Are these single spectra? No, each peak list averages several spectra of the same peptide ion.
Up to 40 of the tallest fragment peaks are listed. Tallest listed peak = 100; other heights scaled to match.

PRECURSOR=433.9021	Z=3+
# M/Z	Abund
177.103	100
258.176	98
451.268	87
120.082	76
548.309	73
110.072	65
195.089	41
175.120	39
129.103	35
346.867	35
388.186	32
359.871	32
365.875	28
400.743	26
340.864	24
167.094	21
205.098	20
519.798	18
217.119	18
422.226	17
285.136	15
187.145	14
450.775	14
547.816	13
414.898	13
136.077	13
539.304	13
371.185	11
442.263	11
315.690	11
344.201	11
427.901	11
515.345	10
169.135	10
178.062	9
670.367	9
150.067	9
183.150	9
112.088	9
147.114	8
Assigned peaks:
* 175.120 = y1 +R
* 515.345 = y4 +ALR
* 258.176 = y4++
* 315.690 = y5++ +N[+0.9840]
* 344.201 = y6++ +G
* 400.743 = y7++ +L
* 451.268 = y8++ +T
* 519.798 = y9++ +H
* 346.867 = y9+++
* 548.309 = y10++ +G
* 365.875 = y10+++
* 414.898 = y11+++ +F
* 205.098 = b2 +GF
* 670.367 = y6-NH3
* 442.263 = y8-H2O++
* 539.304 = y10-H2O++
* 177.103 = a2
* 427.901 = p-H2O+++
* 167.094 = internal GH-CO
* 195.089 = internal GH
* 110.072 = immonium H
* 112.088 = immonium R-NH3
* 120.082 = immonium F
Proposed peptides: {"GFGHTLGN[+0.9840]ALRR": "very strong, 99%"}
Theoretical neutral mass: 1298.6844 Da
Share of listed intensity explained: 74%
Protein's organism: Escherichia coli

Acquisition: Biological source: Escherichia coli. MS/MS fragmentation: HCD.